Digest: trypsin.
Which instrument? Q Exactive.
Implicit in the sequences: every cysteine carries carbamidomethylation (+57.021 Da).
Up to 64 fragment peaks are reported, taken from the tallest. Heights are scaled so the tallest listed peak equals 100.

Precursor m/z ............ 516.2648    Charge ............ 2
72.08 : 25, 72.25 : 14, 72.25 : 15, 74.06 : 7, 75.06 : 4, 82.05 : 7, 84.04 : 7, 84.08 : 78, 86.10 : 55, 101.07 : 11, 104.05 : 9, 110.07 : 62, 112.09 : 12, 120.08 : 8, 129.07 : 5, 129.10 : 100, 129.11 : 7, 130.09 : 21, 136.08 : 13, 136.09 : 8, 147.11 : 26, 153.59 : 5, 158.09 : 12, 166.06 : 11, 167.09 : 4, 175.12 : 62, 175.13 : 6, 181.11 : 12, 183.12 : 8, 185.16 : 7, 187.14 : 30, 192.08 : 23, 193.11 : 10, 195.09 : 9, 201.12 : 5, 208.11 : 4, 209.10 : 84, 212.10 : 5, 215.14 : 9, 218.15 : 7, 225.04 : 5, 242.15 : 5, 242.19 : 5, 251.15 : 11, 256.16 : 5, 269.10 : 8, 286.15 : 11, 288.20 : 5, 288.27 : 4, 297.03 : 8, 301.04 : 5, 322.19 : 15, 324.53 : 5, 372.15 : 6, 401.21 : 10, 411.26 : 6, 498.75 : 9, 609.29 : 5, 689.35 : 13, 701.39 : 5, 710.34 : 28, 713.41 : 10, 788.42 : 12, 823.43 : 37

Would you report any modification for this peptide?
No, none to report.

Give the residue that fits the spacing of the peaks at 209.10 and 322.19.
The residue matching the gap of 113.09 is leucine or isoleucine (L/I), residue mass 113.08.

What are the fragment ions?
175.12 [y1]; 609.29 [y5]; 710.34 [y6]; 823.43 [y7]; 209.10 [b2]; 322.19 [b3]; 158.09 [y1-NH3]; 286.15 [y2-H2O]; 181.11 [a2]; 74.06 [imm(T)]; 84.04 [imm(E-H2O)]; 86.10 [imm(L/I)]; 110.07 [imm(H)]; 112.09 [imm(R-NH3)]; 120.08 [imm(F)]; 129.11 [imm(R)]

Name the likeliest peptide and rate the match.
AHLTASFER
P(correct): 0.98

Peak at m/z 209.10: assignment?
Assignment for m/z 209.10: b2, i.e. the first 2 residues (AH), charge 1+.

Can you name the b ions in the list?
b2 and b3.